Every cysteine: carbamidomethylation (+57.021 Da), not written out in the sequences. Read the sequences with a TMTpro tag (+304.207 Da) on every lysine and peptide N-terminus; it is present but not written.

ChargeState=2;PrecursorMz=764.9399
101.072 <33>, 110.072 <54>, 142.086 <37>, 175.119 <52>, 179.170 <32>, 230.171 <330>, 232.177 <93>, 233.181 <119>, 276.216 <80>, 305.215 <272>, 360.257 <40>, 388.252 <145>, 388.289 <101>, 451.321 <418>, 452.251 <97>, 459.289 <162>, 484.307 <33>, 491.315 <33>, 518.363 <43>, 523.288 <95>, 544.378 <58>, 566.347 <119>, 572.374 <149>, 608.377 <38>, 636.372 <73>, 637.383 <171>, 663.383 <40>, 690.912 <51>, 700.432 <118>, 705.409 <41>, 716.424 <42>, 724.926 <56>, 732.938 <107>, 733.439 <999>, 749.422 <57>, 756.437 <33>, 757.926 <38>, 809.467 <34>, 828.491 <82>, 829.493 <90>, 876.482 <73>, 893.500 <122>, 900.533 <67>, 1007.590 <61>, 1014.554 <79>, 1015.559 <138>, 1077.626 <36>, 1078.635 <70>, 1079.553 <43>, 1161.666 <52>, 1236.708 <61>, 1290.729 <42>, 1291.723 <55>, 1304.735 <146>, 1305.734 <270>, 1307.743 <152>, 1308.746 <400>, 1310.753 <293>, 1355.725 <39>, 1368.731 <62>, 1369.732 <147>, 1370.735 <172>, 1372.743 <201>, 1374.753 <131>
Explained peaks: 101.072 [Q immonium], 305.215 [whole tag], 451.321 [y(1)+], 452.251 [b(1)+], 459.289 [b(2)-CH4SO+], 523.288 [b(2)+], 566.347 [y(2)+], 572.374 [b(3)-CH4SO+], 608.377 [a(3)+], 636.372 [b(3)+], 637.383 [y(3)+], 700.432 [b(4)-CH4SO+], 732.938 [precursor-CH4SO++], 828.491 [b(5)-CH4SO+], 876.482 [y(5)-NH3+], 893.500 [y(5)+], 1014.554 [b(7)-CH4SO+], 1077.626 [y(7)+]
First choice: M[+15.9949]AIQQADK - 99%
Monoisotopic mass: 1527.8576 Da; Error: +5.0 ppm; Share of listed intensity explained: 30%; From protein: N-alpha-acetyltransferase 25, NatB auxiliary subunit (NAA25, Q14CX7); Protein positions: 29-36; Taxon: Homo sapiens; Measured neutral mass: 1527.865 Da; Residues the ladder does not order: none

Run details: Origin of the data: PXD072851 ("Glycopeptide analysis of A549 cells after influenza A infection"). Recorded for this sample: organism: Homo sapiens; influenza A virus; strain: A549; material: cells; fraction: F13. Digest: trypsin. MS/MS fragmentation: HCD.